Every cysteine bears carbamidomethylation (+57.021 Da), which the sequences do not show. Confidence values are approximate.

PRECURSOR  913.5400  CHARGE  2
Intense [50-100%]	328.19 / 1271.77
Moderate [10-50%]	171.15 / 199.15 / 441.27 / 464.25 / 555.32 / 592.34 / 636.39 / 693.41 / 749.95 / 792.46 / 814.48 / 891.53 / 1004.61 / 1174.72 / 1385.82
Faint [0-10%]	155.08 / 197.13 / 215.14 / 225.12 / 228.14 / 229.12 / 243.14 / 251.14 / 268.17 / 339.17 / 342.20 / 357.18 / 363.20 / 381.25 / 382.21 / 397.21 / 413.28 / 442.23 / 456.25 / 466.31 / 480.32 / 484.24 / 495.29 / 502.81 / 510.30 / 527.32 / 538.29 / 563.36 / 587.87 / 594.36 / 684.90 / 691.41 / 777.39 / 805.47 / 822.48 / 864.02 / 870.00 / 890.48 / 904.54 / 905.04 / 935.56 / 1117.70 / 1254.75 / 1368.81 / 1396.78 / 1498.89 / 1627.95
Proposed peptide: VVEINPGLLVTVKTTSR
How sure: strong
Theoretical neutral mass: 1825.0673 Da; Share of listed intensity explained: 93%; Bonds covered: 14 of 16; Neutral mass: 1825.065 Da
Ions assigned:
ion	m/z
y12	1271.77
b3	328.19
y12^2	636.39
b2	199.15
y13	1385.82
y9	1004.61
y8	891.53
y13^2	693.41
a2	171.15
y7	792.46
b4	441.27
y15^2	814.48
y11	1174.72
y14^2	749.95
y5	592.34
b5	555.32
y4	464.25
int EIN-18	339.17
precursor-17^2	905.04
int EIN	357.18
a4	413.28
y6	691.41
y10	1117.70
int PGL	268.17
int PGLL	381.25
y13-17^2	684.90
int VEIN	456.25
int PGLLV	480.32
y16^2	864.02
int VE	229.12
y15-18^2	805.47
int EI-28	215.14
int VEI	342.20
int EI-18	225.12
int EI	243.14
b5-17	538.29
y14	1498.89
b8	822.48
int INPG	382.21
a5	527.32
b9	935.56
precursor-18^2	904.54
y12-17	1254.75
int IN	228.14
y15	1627.95
y11^2	587.87
y3	363.20
int PG	155.08
y9^2	502.81

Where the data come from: Origin (species): Homo sapiens. Proteins were proteolysed with trypsin. Fragmentation by HCD.